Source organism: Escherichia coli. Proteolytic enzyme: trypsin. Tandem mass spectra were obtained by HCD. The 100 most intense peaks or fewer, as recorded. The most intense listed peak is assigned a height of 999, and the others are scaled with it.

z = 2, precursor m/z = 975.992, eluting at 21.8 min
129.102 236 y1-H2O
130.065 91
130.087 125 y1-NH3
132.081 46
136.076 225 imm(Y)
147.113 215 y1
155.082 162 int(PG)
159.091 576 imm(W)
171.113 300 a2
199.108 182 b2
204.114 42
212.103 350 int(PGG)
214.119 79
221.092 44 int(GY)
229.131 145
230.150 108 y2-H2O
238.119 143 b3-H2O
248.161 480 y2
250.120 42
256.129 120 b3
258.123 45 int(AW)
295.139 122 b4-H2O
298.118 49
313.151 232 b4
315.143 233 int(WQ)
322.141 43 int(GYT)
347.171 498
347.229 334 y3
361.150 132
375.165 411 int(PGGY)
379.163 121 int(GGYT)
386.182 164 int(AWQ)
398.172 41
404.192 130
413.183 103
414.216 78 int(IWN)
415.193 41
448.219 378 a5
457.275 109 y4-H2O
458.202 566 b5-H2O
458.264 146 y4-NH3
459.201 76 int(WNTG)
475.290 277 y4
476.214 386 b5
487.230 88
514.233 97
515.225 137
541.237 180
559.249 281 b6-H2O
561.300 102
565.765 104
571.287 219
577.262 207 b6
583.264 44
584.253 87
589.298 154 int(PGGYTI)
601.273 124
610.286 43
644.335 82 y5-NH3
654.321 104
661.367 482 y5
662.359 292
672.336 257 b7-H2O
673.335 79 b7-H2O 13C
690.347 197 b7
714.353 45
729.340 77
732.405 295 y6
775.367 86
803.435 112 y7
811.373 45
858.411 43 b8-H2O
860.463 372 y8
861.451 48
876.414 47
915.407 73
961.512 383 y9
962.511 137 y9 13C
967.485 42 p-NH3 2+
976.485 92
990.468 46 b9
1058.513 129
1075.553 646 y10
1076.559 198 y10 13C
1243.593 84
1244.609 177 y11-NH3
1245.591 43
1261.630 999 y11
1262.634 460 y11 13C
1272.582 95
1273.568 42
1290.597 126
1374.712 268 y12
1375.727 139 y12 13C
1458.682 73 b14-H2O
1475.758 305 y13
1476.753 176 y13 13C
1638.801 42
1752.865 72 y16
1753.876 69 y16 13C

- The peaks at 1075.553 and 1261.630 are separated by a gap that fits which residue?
  Peak-to-peak difference 186.077; matches tryptophan (W), residue mass 186.079.

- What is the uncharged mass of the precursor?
  Multiplying (m/z − 1.00728) by 2 gives a neutral mass of 1949.969 Da.

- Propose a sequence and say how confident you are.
  TPGGYTIWNTGAAWQVTK
Conf.: 0.99